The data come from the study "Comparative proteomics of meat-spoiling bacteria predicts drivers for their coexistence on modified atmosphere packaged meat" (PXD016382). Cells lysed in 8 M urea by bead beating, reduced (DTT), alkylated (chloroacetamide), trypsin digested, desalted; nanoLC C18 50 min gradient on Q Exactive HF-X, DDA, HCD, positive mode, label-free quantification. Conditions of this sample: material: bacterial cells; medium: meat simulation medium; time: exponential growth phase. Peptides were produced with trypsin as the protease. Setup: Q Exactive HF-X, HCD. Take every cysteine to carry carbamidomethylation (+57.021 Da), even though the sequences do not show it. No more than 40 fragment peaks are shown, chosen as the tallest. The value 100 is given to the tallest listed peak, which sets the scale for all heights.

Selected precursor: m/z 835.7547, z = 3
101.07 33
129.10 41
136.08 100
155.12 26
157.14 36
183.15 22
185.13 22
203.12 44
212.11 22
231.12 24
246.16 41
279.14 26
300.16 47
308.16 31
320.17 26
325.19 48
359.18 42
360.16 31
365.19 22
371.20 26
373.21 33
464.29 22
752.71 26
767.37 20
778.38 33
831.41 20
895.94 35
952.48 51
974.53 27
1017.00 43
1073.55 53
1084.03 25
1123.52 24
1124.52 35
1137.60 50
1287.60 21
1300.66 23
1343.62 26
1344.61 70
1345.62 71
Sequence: VMQLEIEEAALEQEKDDVSATR as its M+1 isotope (good)
Calculated mass: 2503.2112 Da
Bond coverage: 6 of 21
Taxon: Brochothrix thermosphacta
Precursor neutral mass: 2504.242 Da (M+1 peak)
Order not fixed by the main ion series: V1-M2, E8-R22
Marked peaks: 101.07 Imm-Q | 203.12 a2 | 231.12 b2 | 359.18 b3 | 831.41 y15²⁺ | 895.94 y16²⁺ | 952.48 y17²⁺ | 1017.00 y18²⁺